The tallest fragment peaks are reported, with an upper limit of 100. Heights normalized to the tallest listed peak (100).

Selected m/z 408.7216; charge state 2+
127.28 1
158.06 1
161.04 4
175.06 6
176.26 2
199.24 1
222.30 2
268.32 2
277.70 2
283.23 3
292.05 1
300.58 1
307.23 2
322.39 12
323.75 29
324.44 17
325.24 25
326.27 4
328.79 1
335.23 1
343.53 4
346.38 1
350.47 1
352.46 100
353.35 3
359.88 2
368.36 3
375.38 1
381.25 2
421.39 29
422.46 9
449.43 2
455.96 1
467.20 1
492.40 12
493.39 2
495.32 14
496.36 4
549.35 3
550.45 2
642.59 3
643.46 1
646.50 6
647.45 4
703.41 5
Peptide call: [+42.0106]-AGPGAVFR, probability 99%
Mods: acetylation on the N-terminus; Chemical formula: C37H57N11O10; Theoretical neutral mass: 815.4290 Da; Matched intensity: 80%; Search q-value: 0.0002; Neutral mass: 815.429 Da
What each peak is: {"352.46": "y7^2", "323.75": "y6^2", "421.39": "y3", "325.24": "b4", "495.32": "b6", "322.39": "y2", "492.40": "y4", "422.46": "y3+i", "175.06": "y1", "646.50": "y6", "703.41": "y7", "496.36": "b6+i", "642.59": "b7", "549.35": "y5", "368.36": "a5", "307.23": "b4-H2O", "493.39": "y4+i", "268.32": "b3", "643.46": "b7+i"}

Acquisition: Organism: Sus scrofa domesticus. Experimental condition: strain: Pietrain; material: epididymal spermatozoa; health: mature fertile; fraction: gel band 19; extract: SDS extraction, SDS-PAGE in-gel tryptic digest. Enzyme: trypsin. Note that the data were acquired on LTQ Orbitrap Velos with CID fragmentation. Fragment masses are of low resolution, good to about 0.5 m/z.